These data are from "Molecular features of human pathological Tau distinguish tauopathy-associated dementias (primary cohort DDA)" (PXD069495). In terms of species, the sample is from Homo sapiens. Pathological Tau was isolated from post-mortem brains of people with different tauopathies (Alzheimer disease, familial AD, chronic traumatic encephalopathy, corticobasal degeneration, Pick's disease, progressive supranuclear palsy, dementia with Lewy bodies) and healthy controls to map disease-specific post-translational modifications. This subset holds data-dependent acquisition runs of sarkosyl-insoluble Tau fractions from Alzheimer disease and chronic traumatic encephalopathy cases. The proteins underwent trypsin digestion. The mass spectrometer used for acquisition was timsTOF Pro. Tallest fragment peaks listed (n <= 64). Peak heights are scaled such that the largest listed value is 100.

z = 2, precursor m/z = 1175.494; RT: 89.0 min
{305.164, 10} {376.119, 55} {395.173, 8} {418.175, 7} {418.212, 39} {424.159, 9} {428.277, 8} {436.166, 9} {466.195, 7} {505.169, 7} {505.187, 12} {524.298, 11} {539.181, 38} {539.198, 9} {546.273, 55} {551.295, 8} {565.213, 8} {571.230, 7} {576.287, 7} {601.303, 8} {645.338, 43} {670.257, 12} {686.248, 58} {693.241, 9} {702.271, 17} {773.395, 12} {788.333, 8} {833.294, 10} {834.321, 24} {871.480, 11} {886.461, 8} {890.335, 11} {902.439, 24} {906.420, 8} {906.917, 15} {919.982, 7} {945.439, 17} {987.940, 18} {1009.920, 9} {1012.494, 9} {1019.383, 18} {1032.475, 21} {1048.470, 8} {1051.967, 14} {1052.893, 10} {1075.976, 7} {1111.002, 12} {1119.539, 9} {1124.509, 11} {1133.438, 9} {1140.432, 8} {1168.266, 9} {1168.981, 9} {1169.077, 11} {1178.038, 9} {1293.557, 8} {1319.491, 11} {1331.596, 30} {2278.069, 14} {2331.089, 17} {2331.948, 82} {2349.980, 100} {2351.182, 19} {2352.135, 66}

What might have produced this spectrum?
DMEYFFGENWEEQVQC[Propionamide]PK
Estimated confidence: 0.99
Could also be: n/a

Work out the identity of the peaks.
418.212 = y3; 546.273 = y4; 645.338 = y5; 773.395 = y6; 902.439 = y7; 1331.596 = y10; 906.420 = y14^2; 987.940 = y15^2; 376.119 = b3; 539.181 = b4; 686.248 = b5; 890.335 = b7; 1019.383 = b8; 1133.438 = b9; 1319.491 = b10; 2349.980 = prec; 906.917 = y14^2 M+1

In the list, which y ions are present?
y3, y4, y5, y6, y7, y10, y14 and y15.

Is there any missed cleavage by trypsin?
None.

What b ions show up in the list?
b3, b4, b5, b7, b8, b9 and b10.